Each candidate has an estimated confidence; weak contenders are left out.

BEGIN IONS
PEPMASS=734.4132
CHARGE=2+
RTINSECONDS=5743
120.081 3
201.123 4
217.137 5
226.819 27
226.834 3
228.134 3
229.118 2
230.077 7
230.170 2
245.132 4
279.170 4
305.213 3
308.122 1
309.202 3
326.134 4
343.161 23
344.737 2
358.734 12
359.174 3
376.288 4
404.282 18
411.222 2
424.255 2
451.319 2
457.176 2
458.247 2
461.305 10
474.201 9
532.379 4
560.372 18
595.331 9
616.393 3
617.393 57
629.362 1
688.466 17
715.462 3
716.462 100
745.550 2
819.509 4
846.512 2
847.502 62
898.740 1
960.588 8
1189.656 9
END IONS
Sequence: [TMTpro]-VGVGVMLNDLF
Chance of being right: 65%
Also possible: [TMTpro]-VGVGVMLNDIF (35%)
Mass alone cannot separate the I and L versions.
Observed mass: 1466.812 Da
Peak labels (top candidate): 120.081 imm F | 201.123 int. DL-CO | 217.137 int. ML-CO | 228.134 int. LN | 229.118 int. DL | 230.077 int. ND | 245.132 int. ML | 279.170 y2 | 305.213 whole tag | 343.161 int. LND | 359.174 int. MLN | 376.288 a1 | 404.282 b1 | 461.305 b2 | 474.201 int. MLND | 532.379 a3 | 560.372 b3 | 617.393 b4 | 688.466 a5 | 716.462 b5 | 819.509 a6 | 847.502 b6 | 960.588 b7 | 1189.656 b9

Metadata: The proteins had been digested by trypsin. What were the spectra measured on? Orbitrap Fusion Lumos.